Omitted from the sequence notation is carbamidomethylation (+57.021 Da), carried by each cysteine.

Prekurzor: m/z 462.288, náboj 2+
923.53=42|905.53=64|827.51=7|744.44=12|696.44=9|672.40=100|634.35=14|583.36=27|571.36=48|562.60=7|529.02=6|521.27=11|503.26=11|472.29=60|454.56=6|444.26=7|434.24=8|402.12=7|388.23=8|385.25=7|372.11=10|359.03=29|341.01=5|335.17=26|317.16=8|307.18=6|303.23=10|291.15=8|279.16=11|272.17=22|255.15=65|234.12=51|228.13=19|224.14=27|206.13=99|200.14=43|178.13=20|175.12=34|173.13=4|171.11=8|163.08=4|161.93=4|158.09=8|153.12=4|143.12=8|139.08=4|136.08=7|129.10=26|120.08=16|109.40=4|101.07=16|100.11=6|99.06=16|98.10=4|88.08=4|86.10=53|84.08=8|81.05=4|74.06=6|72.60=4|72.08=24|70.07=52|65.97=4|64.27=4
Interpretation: NLPTIPIR - moderate
Precursor neutral mass: 922.561 Da
Peak assignments: 70.07: imm. P, 74.06: imm. T, 86.10: imm. L/I, 158.09: y1-NH3, 175.12: y1, 200.14: a2, 228.13: b2, 307.18: b3-H2O, 385.25: y3, 696.44: y6

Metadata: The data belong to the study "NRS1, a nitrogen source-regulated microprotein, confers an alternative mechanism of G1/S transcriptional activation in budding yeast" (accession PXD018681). Species: Saccharomyces cerevisiae. The study characterizes NRS1 (YLR053c), a nitrogen-regulated microprotein that activates G1/S transcription in budding yeast. Anti-MYC immunoprecipitation followed by mass spectrometry compared an endogenously tagged Nrs1-13MYC strain with an untagged control strain to identify Nrs1 interaction partners. The sample: strain: S288C (BY4741); material: cells; extract: anti-MYC immunoprecipitate. Proteins were cut into peptides with trypsin. Spectrometer: Q Exactive HF.